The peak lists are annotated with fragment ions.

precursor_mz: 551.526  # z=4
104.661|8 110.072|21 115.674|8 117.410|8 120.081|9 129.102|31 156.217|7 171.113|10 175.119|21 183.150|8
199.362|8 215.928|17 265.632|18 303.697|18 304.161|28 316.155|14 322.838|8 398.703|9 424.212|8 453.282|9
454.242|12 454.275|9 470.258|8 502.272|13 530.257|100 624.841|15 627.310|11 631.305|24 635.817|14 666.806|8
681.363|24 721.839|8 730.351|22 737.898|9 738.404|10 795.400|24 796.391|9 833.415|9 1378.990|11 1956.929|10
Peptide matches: unassigned

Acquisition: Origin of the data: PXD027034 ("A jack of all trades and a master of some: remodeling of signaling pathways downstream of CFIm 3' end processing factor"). The sample was taken from Homo sapiens. Experimental condition: material: cultured cells (cell line). Instrument: Q Exactive HF.